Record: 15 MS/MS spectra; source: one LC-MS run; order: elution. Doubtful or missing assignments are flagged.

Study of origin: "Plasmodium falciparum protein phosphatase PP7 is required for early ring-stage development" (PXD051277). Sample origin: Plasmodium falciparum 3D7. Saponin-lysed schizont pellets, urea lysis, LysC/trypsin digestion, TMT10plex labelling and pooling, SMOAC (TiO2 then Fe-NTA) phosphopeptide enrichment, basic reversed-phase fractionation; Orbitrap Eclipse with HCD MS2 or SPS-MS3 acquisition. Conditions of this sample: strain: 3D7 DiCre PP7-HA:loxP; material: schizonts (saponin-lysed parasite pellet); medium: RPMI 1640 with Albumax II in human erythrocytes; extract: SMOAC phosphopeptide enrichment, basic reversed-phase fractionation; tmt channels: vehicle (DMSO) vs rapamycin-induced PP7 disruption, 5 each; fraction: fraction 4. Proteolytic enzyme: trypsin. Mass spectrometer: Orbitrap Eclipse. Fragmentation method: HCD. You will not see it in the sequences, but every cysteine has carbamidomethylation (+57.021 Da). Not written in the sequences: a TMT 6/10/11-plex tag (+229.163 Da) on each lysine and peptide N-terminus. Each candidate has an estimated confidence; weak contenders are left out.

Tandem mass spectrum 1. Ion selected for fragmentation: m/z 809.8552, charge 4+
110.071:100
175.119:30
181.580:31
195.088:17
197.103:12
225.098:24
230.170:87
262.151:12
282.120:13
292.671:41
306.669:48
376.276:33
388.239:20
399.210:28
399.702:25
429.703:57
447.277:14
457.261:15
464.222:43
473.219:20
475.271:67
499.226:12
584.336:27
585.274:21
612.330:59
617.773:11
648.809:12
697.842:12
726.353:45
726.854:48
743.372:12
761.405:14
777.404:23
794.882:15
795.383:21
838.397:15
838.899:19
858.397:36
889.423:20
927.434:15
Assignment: GTSHMDSSSNQTSHGVIS(+79.97)ADEGRGEHSR isolated at M+1
ID confidence: 98%
PTMs: phosphorylation on S18
Bonds covered: 12 of 27
Residues whose order the peaks leave open: G1-T2, S8-D20, G22-R23, G24-E25
Assigned peaks: 175.119 -> y1, 262.151 -> y2, 399.210 -> y3, 585.274 -> y5, 399.702 -> y7 2+, 927.434 -> y8, 464.222 -> y8 2+, 388.239 -> b2, 475.271 -> b3, 612.330 -> b4, 306.669 -> b4 2+, 743.372 -> b5, 858.397 -> b6, 429.703 -> b6 2+, 473.219 -> b7 2+, 697.842 -> y13-H3PO4 2+, 726.353 -> y14-H3PO4 2+, 794.882 -> y15-H3PO4 2+, 838.397 -> y16-H3PO4 2+, 457.261 -> b3-H2O, 447.277 -> a3, 584.336 -> a4, 195.088 -> int(HG), 197.103 -> int(SH-CO), 225.098 -> int(SH), 282.120 -> int(SHG), 110.071 -> immonium H, 230.170 -> whole tag, 726.854 -> y14-H3PO4 2+ isotope, 795.383 -> y15-H3PO4 2+ isotope, 838.899 -> y16-H3PO4 2+ isotope

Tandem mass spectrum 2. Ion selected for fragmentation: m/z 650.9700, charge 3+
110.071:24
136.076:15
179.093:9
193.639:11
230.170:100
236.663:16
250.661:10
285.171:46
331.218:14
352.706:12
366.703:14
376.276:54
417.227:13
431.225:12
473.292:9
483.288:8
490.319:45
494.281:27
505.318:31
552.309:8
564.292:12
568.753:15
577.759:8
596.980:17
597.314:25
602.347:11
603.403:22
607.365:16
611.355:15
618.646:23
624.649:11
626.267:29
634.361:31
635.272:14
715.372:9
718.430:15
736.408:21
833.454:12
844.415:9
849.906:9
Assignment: TYIEM(+15.99)ES(+79.97)HEEK isolated at M+1
ID confidence: 99%
PTMs: oxidation on M5 and phosphorylation on S7
Bonds covered: 7 of 10
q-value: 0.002
Residues whose order the peaks leave open: M5-H8
Assigned peaks: 376.276 -> y1, 505.318 -> y2, 634.361 -> y3, 331.218 -> b1, 494.281 -> b2, 607.365 -> b3, 736.408 -> b4, 110.071 -> immonium H, 136.076 -> immonium Y, 230.170 -> whole tag

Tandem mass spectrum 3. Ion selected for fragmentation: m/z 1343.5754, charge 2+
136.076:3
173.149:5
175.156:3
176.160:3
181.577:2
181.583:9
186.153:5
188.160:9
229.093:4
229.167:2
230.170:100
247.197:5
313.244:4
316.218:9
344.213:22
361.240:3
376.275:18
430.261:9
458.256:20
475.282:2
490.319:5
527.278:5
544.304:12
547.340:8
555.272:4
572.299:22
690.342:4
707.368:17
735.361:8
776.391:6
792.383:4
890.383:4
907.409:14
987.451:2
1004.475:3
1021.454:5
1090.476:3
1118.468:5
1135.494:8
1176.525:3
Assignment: NNNYGDNNIYGDNNS(+79.97)CGNK isolated at M+1
ID confidence: 99%
PTMs: phosphorylation on S15
Bonds covered: 12 of 18
Residues whose order the peaks leave open: I9-S15
Assigned peaks: 376.275 -> y1, 490.319 -> y2, 547.340 -> y3, 707.368 -> y4, 344.213 -> b1, 458.256 -> b2, 572.299 -> b3, 735.361 -> b4, 792.383 -> b5, 907.409 -> b6, 1021.454 -> b7, 1135.494 -> b8, 690.342 -> y4-NH3, 776.391 -> y5-H3PO4, 1004.475 -> y7-H3PO4, 1176.525 -> y9-H3PO4, 555.272 -> b3-NH3, 890.383 -> b6-NH3, 1118.468 -> b8-NH3, 316.218 -> a1, 430.261 -> a2, 544.304 -> a3, 229.093 -> int(NN), 136.076 -> immonium Y, 230.170 -> whole tag

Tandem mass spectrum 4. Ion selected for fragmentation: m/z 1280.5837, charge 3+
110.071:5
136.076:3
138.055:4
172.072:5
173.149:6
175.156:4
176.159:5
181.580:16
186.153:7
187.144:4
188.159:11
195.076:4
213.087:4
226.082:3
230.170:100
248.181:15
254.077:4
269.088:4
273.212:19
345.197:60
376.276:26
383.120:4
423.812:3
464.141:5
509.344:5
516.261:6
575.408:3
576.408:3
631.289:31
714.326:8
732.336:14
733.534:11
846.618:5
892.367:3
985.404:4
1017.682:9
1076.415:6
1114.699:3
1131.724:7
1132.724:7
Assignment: N(+0.98)GNDTCS(+79.97)DEM(+15.99)NGDETINGNETINGNIKK isolated at M+1
ID confidence: 90%
PTMs: deamidation on N1, phosphorylation on S7 and oxidation on M10
Bonds covered: 10 of 27
Residues whose order the peaks leave open: G2-N3, S7-I22, G24-N25
Assigned peaks: 376.276 -> y1, 733.534 -> y2, 846.618 -> y3, 423.812 -> y3 2+, 1017.682 -> y5, 509.344 -> y5 2+, 1131.724 -> y6, 345.197 -> b1, 516.261 -> b3, 631.289 -> b4, 732.336 -> b5, 892.367 -> b6, 1114.699 -> y6-NH3, 714.326 -> b5-H2O, 1076.415 -> b8-H3PO4, 172.072 -> int(GN), 230.170 -> whole tag, 1132.724 -> y6 isotope

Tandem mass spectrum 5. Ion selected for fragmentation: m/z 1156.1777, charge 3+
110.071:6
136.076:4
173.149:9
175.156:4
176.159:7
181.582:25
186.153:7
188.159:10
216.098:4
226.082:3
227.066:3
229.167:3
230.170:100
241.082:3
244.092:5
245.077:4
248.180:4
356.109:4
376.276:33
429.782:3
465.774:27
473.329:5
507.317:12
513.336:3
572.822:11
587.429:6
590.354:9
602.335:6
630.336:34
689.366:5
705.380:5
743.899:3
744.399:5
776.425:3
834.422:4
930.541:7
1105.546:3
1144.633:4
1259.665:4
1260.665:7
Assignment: KNNDVDDINEEEDEEGNDEDT(+79.97)MK isolated at M+2
ID confidence: 90%
PTMs: phosphorylation on T21
Bonds covered: 7 of 22
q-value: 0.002
Residues whose order the peaks leave open: N2-D4, V5-D6, I8-N9, E10-T21
Assigned peaks: 376.276 -> y1, 507.317 -> y2, 587.429 -> b1, 930.541 -> b4, 465.774 -> b4 2+, 1144.633 -> b6, 572.822 -> b6 2+, 1259.665 -> b7, 630.336 -> b7 2+, 743.899 -> b9 2+, 590.354 -> y3-H3PO4, 705.380 -> y4-H3PO4, 834.422 -> y5-H3PO4, 230.170 -> whole tag, 744.399 -> b9 2+ isotope, 1260.665 -> b7 isotope

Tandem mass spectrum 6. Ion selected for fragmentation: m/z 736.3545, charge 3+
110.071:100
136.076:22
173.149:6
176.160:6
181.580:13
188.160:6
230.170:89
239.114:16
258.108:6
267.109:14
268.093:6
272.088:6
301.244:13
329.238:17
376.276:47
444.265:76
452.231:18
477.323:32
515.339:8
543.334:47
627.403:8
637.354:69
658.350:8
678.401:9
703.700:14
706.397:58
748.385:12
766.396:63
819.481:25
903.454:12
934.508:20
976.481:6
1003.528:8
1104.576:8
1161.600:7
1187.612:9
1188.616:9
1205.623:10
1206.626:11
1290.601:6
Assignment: VDVYLDS(+79.97)TTHECTK isolated at M+1
ID confidence: 75%
Next best: VDVYLDST(+79.97)THECTK isolated at M+1 [15%]; VDVYLDSTT(+79.97)HECTK isolated at M+1 [5%]
The site of the modification is ambiguous.
Assigned peaks, assuming the first: 376.276 -> y1, 477.323 -> y2, 637.354 -> y3, 766.396 -> y4, 903.454 -> y5, 452.231 -> y5 2+, 329.238 -> b1, 444.265 -> b2, 543.334 -> b3, 706.397 -> b4, 819.481 -> b5, 934.508 -> b6, 748.385 -> y4-H2O, 1003.528 -> b7-H3PO4, 1104.576 -> b8-H3PO4, 1205.623 -> b9-H3PO4, 301.244 -> a1, 515.339 -> a3, 678.401 -> a4, 239.114 -> int(TH), 267.109 -> int(HE), 110.071 -> immonium H, 136.076 -> immonium Y, 230.170 -> whole tag, 1206.626 -> b9-H3PO4 isotope

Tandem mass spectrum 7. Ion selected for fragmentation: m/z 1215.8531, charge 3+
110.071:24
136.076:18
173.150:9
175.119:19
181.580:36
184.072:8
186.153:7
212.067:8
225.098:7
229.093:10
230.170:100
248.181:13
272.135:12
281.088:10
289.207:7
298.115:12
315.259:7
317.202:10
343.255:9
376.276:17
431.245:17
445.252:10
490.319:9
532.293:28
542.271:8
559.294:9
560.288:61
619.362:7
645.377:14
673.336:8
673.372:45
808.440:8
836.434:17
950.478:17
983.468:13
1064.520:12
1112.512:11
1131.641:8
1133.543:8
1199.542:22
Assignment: SNELYNNS(+79.97)LNNS(+79.97)NNINNHSEFYNNGVNR isolated at M+1
ID confidence: 85%
PTMs: phosphorylation on S8 and phosphorylation on S12
Bonds covered: 14 of 27
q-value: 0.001
Residues whose order the peaks leave open: S8-H18, F21-Y22, G25-N27
Assigned peaks: 175.119 -> y1, 445.252 -> y4, 559.294 -> y5, 673.336 -> y6, 983.468 -> y8, 1112.512 -> y9, 1199.542 -> y10, 317.202 -> b1, 431.245 -> b2, 560.288 -> b3, 673.372 -> b4, 836.434 -> b5, 950.478 -> b6, 1064.520 -> b7, 272.135 -> y2-NH3, 542.271 -> b3-H2O, 1133.543 -> b8-H3PO4, 289.207 -> a1, 532.293 -> a3, 645.377 -> a4, 808.440 -> a5, 225.098 -> int(HS), 229.093 -> int(NN), 281.088 -> int(S(+79.97)L), 110.071 -> immonium H, 136.076 -> immonium Y, 230.170 -> whole tag

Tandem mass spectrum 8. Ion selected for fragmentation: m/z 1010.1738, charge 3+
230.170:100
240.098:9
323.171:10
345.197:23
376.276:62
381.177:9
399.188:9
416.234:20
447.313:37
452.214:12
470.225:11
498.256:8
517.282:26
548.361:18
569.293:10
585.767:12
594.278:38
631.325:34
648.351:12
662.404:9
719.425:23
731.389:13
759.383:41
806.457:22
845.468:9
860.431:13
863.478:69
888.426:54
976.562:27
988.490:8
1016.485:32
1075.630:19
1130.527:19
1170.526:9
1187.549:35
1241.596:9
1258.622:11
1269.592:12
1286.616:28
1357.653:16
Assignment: DATNQEQNGVALS(+79.97)SEVVIGSGNTAK isolated at M+1
ID confidence: 50%
Next best: DATNQEQNGVALSS(+79.97)EVVIGSGNTAK isolated at M+1 [50%]
The site of the modification is ambiguous.
Assigned peaks, assuming the first: 376.276 -> y1, 447.313 -> y2, 548.361 -> y3, 662.404 -> y4, 719.425 -> y5, 806.457 -> y6, 863.478 -> y7, 976.562 -> y8, 1075.630 -> y9, 345.197 -> b1, 416.234 -> b2, 517.282 -> b3, 631.325 -> b4, 759.383 -> b5, 888.426 -> b6, 1016.485 -> b7, 1130.527 -> b8, 1187.549 -> b9, 1286.616 -> b10, 1357.653 -> b11, 845.468 -> y7-H2O, 1170.526 -> b9-NH3, 1269.592 -> b10-NH3, 731.389 -> a5, 860.431 -> a6, 988.490 -> a7, 1258.622 -> a10, 230.170 -> whole tag

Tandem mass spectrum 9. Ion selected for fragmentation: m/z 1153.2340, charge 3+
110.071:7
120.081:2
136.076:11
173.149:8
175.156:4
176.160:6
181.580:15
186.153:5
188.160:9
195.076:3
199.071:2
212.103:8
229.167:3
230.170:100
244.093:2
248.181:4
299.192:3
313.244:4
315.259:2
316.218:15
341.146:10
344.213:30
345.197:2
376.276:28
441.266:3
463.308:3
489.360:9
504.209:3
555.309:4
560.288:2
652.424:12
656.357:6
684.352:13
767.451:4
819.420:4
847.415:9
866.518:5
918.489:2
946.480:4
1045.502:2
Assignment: NPNEYVQQDTFKQS(+79.97)EEDVDYLK isolated at M+1
ID confidence: 65%
Next best: NPNEYVQQDT(+79.97)FKQSEEDVDYLK isolated at M+1 [30%]
The site of the modification is ambiguous.
Assigned peaks, assuming the first: 376.276 -> y1, 489.360 -> y2, 652.424 -> y3, 767.451 -> y4, 866.518 -> y5, 344.213 -> b1, 441.266 -> b2, 555.309 -> b3, 684.352 -> b4, 847.415 -> b5, 946.480 -> b6, 316.218 -> a1, 656.357 -> a4, 819.420 -> a5, 918.489 -> a6, 212.103 -> int(PN), 244.093 -> int(NE), 341.146 -> int(PNE), 504.209 -> int(PNEY), 120.081 -> immonium F, 136.076 -> immonium Y, 230.170 -> whole tag

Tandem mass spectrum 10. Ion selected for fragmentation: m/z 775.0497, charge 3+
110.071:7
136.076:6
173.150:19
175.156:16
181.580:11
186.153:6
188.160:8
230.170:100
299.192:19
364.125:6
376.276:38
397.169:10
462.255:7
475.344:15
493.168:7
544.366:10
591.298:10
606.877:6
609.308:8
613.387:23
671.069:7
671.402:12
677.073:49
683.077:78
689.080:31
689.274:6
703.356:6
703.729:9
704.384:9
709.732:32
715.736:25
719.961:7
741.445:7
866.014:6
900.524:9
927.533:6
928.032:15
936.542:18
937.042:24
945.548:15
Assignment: S(+79.97)YELLNKQS(+79.97)S(+79.97)VK
ID confidence: 99%
PTMs: phosphorylation on S1, phosphorylation on S9 and phosphorylation on S10
Bonds covered: 4 of 11
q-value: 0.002
Residues whose order the peaks leave open: Y2-E3, L4-S10
Assigned peaks: 376.276 -> y1, 475.344 -> y2, 397.169 -> b1, 689.274 -> b3, 544.366 -> y3-H3PO4, 462.255 -> b2-H3PO4, 591.298 -> b3-H3PO4, 704.384 -> b4-H3PO4, 136.076 -> immonium Y, 230.170 -> whole tag

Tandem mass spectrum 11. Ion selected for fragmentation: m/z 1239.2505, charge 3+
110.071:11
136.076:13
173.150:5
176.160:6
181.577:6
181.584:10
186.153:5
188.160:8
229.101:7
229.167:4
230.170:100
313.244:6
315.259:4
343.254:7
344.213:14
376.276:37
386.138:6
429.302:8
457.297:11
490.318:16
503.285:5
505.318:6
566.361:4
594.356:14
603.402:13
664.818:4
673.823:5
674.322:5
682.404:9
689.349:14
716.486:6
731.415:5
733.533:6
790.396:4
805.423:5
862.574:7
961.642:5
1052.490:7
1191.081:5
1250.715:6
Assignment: NIHHNNNESGLVLS(+79.97)AQES(+79.97)VNSAS(+79.97)QIINK
ID confidence: 20%
Next best: NIHHNNNESGLVLSAQES(+79.97)VNS(+79.97)AS(+79.97)QIINK [20%]; NIHHNNNESGLVLS(+79.97)AQESVNS(+79.97)AS(+79.97)QIINK [15%]; NIHHNNNESGLVLS(+79.97)AQES(+79.97)VNS(+79.97)ASQIINK [15%]
The site of the modification is ambiguous.
Assigned peaks, assuming the first: 376.276 -> y1, 490.318 -> y2, 603.402 -> y3, 716.486 -> y4, 344.213 -> b1, 457.297 -> b2, 594.356 -> b3, 731.415 -> b4, 673.823 -> b10 2+, 664.818 -> b10-H2O 2+, 429.302 -> a2, 566.361 -> a3, 110.071 -> immonium H, 230.170 -> whole tag, 674.322 -> b10 2+ isotope

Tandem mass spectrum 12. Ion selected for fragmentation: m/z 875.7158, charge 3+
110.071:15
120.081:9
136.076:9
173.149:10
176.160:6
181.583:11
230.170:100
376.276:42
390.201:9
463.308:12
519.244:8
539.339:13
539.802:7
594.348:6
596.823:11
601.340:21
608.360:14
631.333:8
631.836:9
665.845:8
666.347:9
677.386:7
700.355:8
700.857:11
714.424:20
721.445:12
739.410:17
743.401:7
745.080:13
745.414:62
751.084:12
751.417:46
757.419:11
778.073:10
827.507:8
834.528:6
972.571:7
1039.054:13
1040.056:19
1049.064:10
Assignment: CETTKNS(+79.97)S(+79.97)S(+79.97)LLS(+79.97)YK
ID confidence: 95%
PTMs: phosphorylation on S7, phosphorylation on S8, phosphorylation on S9 and phosphorylation on S12
Bonds covered: 6 of 13
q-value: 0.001
Residues whose order the peaks leave open: T3-K5, S7-S12
Assigned peaks: 376.276 -> y1, 539.339 -> y2, 390.201 -> b1, 519.244 -> b2, 539.802 -> b5 2+, 596.823 -> b6 2+, 608.360 -> y3-H3PO4, 721.445 -> y4-H3PO4, 834.528 -> y5-H3PO4, 631.333 -> b7-H3PO4 2+, 136.076 -> immonium Y, 230.170 -> whole tag, 631.836 -> b7-H3PO4 2+ isotope

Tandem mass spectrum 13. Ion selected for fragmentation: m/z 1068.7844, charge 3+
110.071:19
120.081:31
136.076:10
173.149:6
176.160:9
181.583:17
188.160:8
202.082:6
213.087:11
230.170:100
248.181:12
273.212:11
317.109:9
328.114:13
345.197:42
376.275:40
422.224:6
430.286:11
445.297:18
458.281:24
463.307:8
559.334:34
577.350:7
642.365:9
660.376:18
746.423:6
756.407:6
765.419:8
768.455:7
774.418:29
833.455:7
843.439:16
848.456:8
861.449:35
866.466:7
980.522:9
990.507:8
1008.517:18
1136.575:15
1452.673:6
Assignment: DITTNSFQSNDFVNS(+79.97)Y(+79.97)TS(+79.97)HNSK
ID confidence: 30%
Next best: DITTNSFQSNDFVNSY(+79.97)T(+79.97)S(+79.97)HNSK [20%]; DITTNSFQSNDFVNS(+79.97)YT(+79.97)S(+79.97)HNSK [20%]; DITTNSFQSNDFVNS(+79.97)Y(+79.97)T(+79.97)SHNSK [15%]
The site of the modification is ambiguous.
Assigned peaks, assuming the first: 376.275 -> y1, 463.307 -> y2, 577.350 -> y3, 345.197 -> b1, 458.281 -> b2, 660.376 -> b4, 774.418 -> b5, 861.449 -> b6, 1008.517 -> b7, 1136.575 -> b8, 1452.673 -> b11, 445.297 -> y2-H2O, 642.365 -> b4-H2O, 756.407 -> b5-H2O, 843.439 -> b6-H2O, 990.507 -> b7-H2O, 430.286 -> a2, 746.423 -> a5, 833.455 -> a6, 980.522 -> a7, 202.082 -> int(NS), 317.109 -> int(SND), 110.071 -> immonium H, 120.081 -> immonium F, 136.076 -> immonium Y, 230.170 -> whole tag

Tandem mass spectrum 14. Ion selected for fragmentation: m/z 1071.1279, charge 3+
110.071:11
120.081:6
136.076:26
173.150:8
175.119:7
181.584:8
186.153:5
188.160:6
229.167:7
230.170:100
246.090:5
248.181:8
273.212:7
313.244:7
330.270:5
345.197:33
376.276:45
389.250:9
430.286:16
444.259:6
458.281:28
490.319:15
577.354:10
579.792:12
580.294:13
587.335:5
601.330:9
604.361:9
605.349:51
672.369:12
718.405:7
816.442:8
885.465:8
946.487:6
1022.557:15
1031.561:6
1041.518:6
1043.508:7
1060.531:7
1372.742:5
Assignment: DIFPNS(+79.97)S(+79.97)SYVNMNEYNNNNNNK isolated at M+1
ID confidence: 25%
Next best: DIFPNS(+79.97)SS(+79.97)YVNMNEYNNNNNNK isolated at M+1 [25%]; DIFPNS(+79.97)SSY(+79.97)VNMNEYNNNNNNK isolated at M+1 [15%]; DIFPNSS(+79.97)S(+79.97)YVNMNEYNNNNNNK isolated at M+1 [15%]
The site of the modification is ambiguous.
Assigned peaks, assuming the first: 376.276 -> y1, 490.319 -> y2, 604.361 -> y3, 718.405 -> y4, 946.487 -> y6, 1060.531 -> y7, 345.197 -> b1, 458.281 -> b2, 605.349 -> b3, 816.442 -> b5, 1043.508 -> y7-NH3, 587.335 -> b3-H2O, 885.465 -> b6-H3PO4, 430.286 -> a2, 577.354 -> a3, 246.090 -> int(NM), 120.081 -> immonium F, 136.076 -> immonium Y, 230.170 -> whole tag

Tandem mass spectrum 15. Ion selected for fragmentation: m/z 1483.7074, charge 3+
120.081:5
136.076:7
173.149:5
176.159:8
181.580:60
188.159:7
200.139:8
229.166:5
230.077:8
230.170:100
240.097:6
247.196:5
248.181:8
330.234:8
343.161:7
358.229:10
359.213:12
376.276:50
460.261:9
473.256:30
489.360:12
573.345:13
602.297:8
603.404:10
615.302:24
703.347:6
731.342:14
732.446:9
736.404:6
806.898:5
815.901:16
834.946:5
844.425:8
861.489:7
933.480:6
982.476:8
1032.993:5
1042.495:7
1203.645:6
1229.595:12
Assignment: QDEEIRNDIATDS(+79.97)S(+79.97)TVNGININDININDIEENIK isolated at M+2
ID confidence: 20%
Next best: QDEEIRNDIAT(+79.97)DSS(+79.97)TVNGININDININDIEENIK isolated at M+2 [15%]; QDEEIRNDIATDS(+79.97)ST(+79.97)VNGININDININDIEENIK isolated at M+2 [15%]; QDEEIRNDIAT(+79.97)DS(+79.97)STVNGININDININDIEENIK isolated at M+2 [15%]
The site of the modification is ambiguous.
Assigned peaks, assuming the first: 376.276 -> y1, 489.360 -> y2, 603.404 -> y3, 732.446 -> y4, 861.489 -> y5, 1203.645 -> y8, 358.229 -> b1, 473.256 -> b2, 602.297 -> b3, 731.342 -> b4, 844.425 -> b5, 1229.595 -> b8, 615.302 -> b8 2+, 330.234 -> a1, 703.347 -> a4, 343.161 -> int(NDI), 230.170 -> whole tag